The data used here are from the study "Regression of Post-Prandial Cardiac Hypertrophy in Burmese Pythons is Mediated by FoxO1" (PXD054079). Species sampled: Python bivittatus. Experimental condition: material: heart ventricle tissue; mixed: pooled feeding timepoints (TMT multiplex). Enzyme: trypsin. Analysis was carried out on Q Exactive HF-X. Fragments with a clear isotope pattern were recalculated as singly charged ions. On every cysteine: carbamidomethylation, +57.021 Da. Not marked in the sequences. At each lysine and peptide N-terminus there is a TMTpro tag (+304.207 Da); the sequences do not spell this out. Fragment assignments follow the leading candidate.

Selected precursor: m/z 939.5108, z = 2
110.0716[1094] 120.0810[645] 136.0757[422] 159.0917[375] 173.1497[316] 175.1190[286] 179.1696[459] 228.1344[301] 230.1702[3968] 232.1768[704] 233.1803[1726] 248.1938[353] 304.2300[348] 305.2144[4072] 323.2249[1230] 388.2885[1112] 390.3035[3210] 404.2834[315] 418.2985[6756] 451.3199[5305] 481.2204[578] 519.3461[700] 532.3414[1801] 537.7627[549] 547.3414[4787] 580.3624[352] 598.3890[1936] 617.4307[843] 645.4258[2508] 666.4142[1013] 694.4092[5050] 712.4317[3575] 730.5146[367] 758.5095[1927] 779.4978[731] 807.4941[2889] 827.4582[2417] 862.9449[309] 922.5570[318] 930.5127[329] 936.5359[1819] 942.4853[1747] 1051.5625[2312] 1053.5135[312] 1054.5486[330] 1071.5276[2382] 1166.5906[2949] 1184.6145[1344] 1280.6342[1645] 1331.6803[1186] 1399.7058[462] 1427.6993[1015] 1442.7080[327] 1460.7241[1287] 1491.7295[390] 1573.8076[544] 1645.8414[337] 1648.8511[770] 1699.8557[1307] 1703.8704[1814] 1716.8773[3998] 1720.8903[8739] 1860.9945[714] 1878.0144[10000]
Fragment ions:
m/z 451.32: y(1)
m/z 598.39: y(2)
m/z 712.43: y(3)
m/z 827.46: y(4)
m/z 942.49: y(5)
m/z 1071.53: y(6)
m/z 1184.61: y(7)
m/z 1331.68: y(8)
m/z 1460.72: y(9)
m/z 418.30: b(1)
m/z 547.34: b(2)
m/z 694.41: b(3)
m/z 807.49: b(4)
m/z 936.54: b(5)
m/z 1051.56: b(6)
m/z 1166.59: b(7)
m/z 1280.63: b(8)
m/z 1427.70: b(9)
m/z 1053.51: y(6)-H2O
m/z 1442.71: y(9)-H2O
m/z 390.30: a(1)
m/z 519.35: a(2)
m/z 666.41: a(3)
m/z 779.50: a(4)
m/z 1399.71: a(9)
m/z 930.51: prec-H2O++
m/z 1878.01: prec
m/z 120.08: Imm-F
m/z 305.21: cleaved tag
Hits:
1. LEFIEDDNFK, confident
PTMs: only the fixed ones
Formula: C74[13C]14H134N14[15N]4O26
Precursor mass error: +0.1 ppm
Explained intensity: 64%
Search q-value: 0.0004
From protein: LOW QUALITY PROTEIN: voltage-dependent calcium channel subunit alpha-2/delta-2 (CACNA2D2, A0A9F5MX28)
Taxon: Python bivittatus
Neutral mass: 1877.007 Da